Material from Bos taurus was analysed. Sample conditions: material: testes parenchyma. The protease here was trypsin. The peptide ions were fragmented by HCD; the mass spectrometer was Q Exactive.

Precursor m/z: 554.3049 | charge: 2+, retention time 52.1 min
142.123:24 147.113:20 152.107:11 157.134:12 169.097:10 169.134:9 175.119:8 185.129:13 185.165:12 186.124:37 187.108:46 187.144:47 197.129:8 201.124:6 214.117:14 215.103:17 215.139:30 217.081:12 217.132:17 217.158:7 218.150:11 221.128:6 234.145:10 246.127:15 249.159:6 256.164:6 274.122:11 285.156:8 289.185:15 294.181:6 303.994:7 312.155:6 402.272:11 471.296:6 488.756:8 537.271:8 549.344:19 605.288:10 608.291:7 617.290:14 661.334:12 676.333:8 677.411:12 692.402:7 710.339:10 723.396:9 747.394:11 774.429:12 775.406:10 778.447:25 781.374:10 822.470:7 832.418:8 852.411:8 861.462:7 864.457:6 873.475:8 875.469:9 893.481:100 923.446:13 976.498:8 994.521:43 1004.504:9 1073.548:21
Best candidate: LTDTQFLAAK (0.99)
Chemical formula: C50H82N12O16 | Calculated mass: 1106.5972 Da | Matched intensity: 44% | Backbone bonds with an ion: 8 of 9 | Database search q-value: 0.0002 | Source protein: MAGE family member D2 (MAGED2, Q17QL4) | Neutral mass: 1106.595 Da
Marked peaks: 147.11 [y1]; 157.13 [LA-CO internal]; 185.13 [LA internal]; 187.14 [a2]; 197.13 [b2-H2O]; 201.12 [y2-NH3]; 215.14 [b2]; 217.08 [TD internal]; 218.15 [y2]; 256.16 [LAA internal]; 289.19 [y3]; 312.16 [b3-H2O]; 402.27 [y4]; 488.76 [y9-H2O^2+]; 549.34 [y5]; 778.45 [y7]; 875.47 [y8-H2O]; 893.48 [y8]; 994.52 [y9]